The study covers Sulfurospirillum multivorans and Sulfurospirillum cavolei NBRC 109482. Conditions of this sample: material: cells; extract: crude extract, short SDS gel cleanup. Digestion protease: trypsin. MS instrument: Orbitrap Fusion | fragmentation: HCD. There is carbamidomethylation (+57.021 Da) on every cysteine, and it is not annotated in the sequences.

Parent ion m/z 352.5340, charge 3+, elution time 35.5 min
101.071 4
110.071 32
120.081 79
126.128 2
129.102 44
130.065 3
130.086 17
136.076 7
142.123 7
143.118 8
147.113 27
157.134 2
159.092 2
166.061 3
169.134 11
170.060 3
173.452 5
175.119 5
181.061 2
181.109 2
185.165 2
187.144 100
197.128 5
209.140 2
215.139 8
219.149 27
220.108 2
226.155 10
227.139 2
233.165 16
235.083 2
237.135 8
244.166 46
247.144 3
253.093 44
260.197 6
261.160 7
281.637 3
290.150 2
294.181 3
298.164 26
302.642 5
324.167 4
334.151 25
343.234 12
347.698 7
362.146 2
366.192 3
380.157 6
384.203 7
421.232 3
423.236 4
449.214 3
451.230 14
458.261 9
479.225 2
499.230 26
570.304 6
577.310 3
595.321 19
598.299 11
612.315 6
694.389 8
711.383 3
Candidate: TLFVHDVPK (prob. 99%)
Modifications: none | Elemental formula: C50H78N12O13 | Calculated mass: 1054.5811 Da | Mass error: -0.9 ppm | Organism: Sulfurospirillum multivorans | Order not shown by the fragments: T1-L2
Peak identities:
101.071 4 ?
110.071 32 immonium H
120.081 79 immonium F
126.128 2 ?
129.102 44 y(1)-18
130.065 3 ?
130.086 17 y(1)-17
136.076 7 ?
142.123 7 ?
143.118 8 ?
147.113 27 y(1)
157.134 2 ?
159.092 2 ?
166.061 3 ?
169.134 11 ?
170.060 3 ?
173.452 5 ?
175.119 5 ?
181.061 2 ?
181.109 2 ?
185.165 2 ?
187.144 100 a(2)
197.128 5 b(2)-18
209.140 2 int(VH-28)
215.139 8 b(2)
219.149 27 int(FV-28)
220.108 2 ?
226.155 10 y(2)-18
227.139 2 y(2)-17
233.165 16 int(LF-28)
235.083 2 ?
237.135 8 int(VH)
244.166 46 y(2)
247.144 3 int(FV)
253.093 44 int(HD)
260.197 6 ?
261.160 7 int(LF)
281.637 3 ?
290.150 2 ?
294.181 3 ?
298.164 26 y(5)^2+
302.642 5 ?
324.167 4 ?
334.151 25 ?
343.234 12 y(3)
347.698 7 y(6)^2+
362.146 2 ?
366.192 3 ?
380.157 6 ?
384.203 7 int(FVH)
421.232 3 y(7)^2+
423.236 4 ?
449.214 3 int(HDVP)
451.230 14 int(VHDV)
458.261 9 y(4)
479.225 2 ?
499.230 26 int(FVHD)
570.304 6 ?
577.310 3 y(5)-18
595.321 19 y(5)
598.299 11 ?
612.315 6 ?
694.389 8 y(6)
711.383 3 ?